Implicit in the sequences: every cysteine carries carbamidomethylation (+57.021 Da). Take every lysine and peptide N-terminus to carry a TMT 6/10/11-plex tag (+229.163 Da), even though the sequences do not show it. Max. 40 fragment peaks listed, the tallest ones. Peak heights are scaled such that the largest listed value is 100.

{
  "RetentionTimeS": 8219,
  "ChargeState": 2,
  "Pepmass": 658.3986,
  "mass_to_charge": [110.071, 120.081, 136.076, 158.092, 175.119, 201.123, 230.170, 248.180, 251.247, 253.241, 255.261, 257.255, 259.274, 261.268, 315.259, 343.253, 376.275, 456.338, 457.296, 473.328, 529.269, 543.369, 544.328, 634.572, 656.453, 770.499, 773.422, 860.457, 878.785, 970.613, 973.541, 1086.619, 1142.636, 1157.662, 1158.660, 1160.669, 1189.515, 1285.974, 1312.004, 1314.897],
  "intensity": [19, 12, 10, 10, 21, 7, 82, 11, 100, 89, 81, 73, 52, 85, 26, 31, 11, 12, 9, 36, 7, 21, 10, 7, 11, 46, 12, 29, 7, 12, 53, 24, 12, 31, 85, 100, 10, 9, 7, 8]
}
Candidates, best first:
1. LISLNLSGNR (0.99)
Modifications: only the fixed ones | Elemental formula: C54[13C]4H103N16[15N]O17 | Precursor mass error: +0.3 ppm | Bond coverage: 7 of 9 | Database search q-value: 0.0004 | Protein: Leucine-rich repeat-containing protein 71 (MGAL_10B038159, A0A8B6HPP0) | Protein positions: 267-276 | Taxon: Mytilus galloprovincialis | Residues whose order the peaks leave open: L6-S7, G8-N9
What each peak is:
y_1-NH3 158.092
y_1 175.119
intact tag 230.170
a_1 315.259
b_1 343.253
b_2 456.338
y_5-NH3 529.269
b_3 543.369
b_4 656.453
b_5 770.499
y_7 773.422
y_8 860.457
b_7 970.613
y_9 973.541

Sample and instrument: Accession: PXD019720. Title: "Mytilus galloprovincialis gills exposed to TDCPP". Sample species: Mytilus galloprovincialis. Conditions of this sample: run type: fraction series; material: gills; mixed conditions: control, solvent control (acetone) and TDCPP 10 µg/L at 7 and 28 days; extract: high pH reversed-phase peptide fraction; fraction: fraction 8. The proteins underwent trypsin digestion. The mass spectrometer was LTQ Orbitrap Elite.